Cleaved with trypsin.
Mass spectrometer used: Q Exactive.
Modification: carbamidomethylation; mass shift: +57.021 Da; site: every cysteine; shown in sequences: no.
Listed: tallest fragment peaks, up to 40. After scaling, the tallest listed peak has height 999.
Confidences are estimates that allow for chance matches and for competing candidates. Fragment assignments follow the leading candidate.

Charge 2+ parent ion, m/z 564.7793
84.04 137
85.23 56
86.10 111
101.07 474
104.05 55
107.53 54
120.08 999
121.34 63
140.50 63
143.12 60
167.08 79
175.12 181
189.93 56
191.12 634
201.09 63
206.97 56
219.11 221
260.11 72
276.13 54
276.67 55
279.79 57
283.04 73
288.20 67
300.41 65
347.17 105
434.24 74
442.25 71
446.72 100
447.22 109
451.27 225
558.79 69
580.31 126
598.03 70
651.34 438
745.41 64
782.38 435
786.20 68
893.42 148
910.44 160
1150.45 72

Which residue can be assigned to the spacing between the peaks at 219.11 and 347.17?
The observed gap, 128.06, agrees with the residue mass of glutamine (Q), 128.06.

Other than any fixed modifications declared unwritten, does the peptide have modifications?
None.

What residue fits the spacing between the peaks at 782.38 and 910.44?
Measured gap 128.06 versus residue mass 128.06: a match to glutamine (Q).

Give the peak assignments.
175.12 [y1 +R] | 288.20 [y2 +L] | 451.27 [y3 +Y] | 580.31 [y4 +E] | 651.34 [y5 +A] | 782.38 [y6 +M] | 910.44 [y7 +Q] | 219.11 [b2 +AF] | 347.17 [b3 +Q] | 434.24 [y3-NH3] | 893.42 [y7-NH3] | 446.72 [y7-H2O++] | 191.12 [a2] | 201.09 [internal-AE] | 260.11 [internal-QM] | 276.13 [internal-FQ] | 84.04 [E-H2O immonium] | 86.10 [L/I immonium] | 101.07 [Q immonium] | 104.05 [M immonium] | 120.08 [F immonium] | 447.22 [y7-H2O++ isotope]

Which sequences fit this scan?
AFQMAEYLR, 99%

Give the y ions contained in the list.
y1, y2, y3, y4, y5, y6 and y7.

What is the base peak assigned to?
mz=120.08; ion=F immonium; description=the immonium ion of phenylalanine

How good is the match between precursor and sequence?
Calculated m/z 564.7790 implies an error of +0.6 ppm.

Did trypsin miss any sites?
There are none.